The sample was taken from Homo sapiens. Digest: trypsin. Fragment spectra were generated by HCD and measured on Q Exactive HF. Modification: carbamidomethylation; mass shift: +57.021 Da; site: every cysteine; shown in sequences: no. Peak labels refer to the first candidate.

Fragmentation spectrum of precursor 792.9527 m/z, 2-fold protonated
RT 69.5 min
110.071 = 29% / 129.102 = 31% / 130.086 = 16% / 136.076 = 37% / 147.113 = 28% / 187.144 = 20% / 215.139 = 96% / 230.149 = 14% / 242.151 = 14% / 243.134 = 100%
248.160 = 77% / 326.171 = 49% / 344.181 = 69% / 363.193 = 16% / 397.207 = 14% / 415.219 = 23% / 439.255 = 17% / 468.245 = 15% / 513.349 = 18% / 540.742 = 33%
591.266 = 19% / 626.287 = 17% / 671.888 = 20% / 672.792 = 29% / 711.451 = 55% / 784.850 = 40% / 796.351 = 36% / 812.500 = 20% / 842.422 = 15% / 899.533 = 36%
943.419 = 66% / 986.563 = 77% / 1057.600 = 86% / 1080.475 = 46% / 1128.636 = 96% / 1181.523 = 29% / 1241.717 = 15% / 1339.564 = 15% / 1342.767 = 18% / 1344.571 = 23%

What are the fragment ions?
147.113 (y(1) +K) | 513.349 (y(4) +PIR) | 711.451 (y(6) +PT) | 812.500 (y(7) +T) | 899.533 (y(8) +S) | 986.563 (y(9) +S) | 1057.600 (y(10) +A) | 1128.636 (y(11) +A) | 1241.717 (y(12) +I) | 1342.767 (y(13) +T) | 671.888 (y(13)^2) | 243.134 (b(2) +IE) | 344.181 (b(3) +T) | 129.102 (y(1)-H2O) | 130.086 (y(1)-NH3) | 326.171 (b(3)-H2O) | 439.255 (b(4)-H2O) | 215.139 (a(2)) | 397.207 (int(TPTP)) | 415.219 (int(ETIA))

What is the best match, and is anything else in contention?
  IETIAASSTPTPIRK, probability 0.99
Apparently also in the isolation window: EIYTHFTCATDTK [z=2] - 248.160 (y(2)) | 796.351 (y(7)) | 943.419 (y(8)) | 1080.475 (y(9)) | 1181.523 (y(10)) | 1339.564 (b(11))